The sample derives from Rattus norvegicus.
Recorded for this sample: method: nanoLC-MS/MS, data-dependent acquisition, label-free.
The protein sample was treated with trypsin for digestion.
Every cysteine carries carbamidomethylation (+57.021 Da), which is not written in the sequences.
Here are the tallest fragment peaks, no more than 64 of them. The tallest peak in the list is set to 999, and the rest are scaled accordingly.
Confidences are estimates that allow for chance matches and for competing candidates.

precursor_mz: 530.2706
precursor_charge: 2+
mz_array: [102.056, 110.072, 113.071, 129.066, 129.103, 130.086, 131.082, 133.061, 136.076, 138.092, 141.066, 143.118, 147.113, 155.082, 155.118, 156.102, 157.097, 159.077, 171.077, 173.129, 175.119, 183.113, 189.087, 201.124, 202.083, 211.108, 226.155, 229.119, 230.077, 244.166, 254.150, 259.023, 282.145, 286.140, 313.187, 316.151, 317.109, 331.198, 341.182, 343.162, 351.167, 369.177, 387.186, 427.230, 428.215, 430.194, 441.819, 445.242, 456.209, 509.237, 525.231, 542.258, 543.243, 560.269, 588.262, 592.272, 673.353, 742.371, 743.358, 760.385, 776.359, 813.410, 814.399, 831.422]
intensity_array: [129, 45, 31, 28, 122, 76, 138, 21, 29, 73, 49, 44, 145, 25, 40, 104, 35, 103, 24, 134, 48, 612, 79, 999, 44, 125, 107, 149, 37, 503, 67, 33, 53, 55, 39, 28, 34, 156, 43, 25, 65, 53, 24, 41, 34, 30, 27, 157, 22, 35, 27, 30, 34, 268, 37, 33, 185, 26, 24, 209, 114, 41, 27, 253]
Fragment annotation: y1 +K at 147.11 | y2 +P at 244.17 | y3 +S at 331.20 | y4 +N at 445.24 | y5 +D at 560.27 | y6 +L at 673.35 | y7 +S at 760.39 | y8 +A at 831.42 | b2 +EV at 229.12 | b4 +AS at 387.19 | y1-H2O at 129.10 | y1-NH3 at 130.09 | y2-H2O at 226.16 | y3-H2O at 313.19 | y4-H2O at 427.23 | y4-NH3 at 428.22 | y5-H2O at 542.26 | y5-NH3 at 543.24 | y7-H2O at 742.37 | y7-NH3 at 743.36 | y8-H2O at 813.41 | y8-NH3 at 814.40 | b2-H2O at 211.11 | b3-H2O at 282.15 | b4-H2O at 369.18 | a1 at 102.06 | a2 at 201.12 | internal AS-CO at 131.08 | internal AS-H2O at 141.07 | internal AS at 159.08 | internal NS at 202.08 | internal DN at 230.08 | internal SLD at 316.15 | internal DNS at 317.11 | internal LDN at 343.16 | internal SLDN at 430.19
Shortlist:
1) EVASLDNSPK (confidence 99%)
Mods: none; Calculated monoisotopic mass: 1058.5244 Da; Cleavages seen: 8 of 9; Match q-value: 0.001; Residues whose order the peaks leave open: E1-V2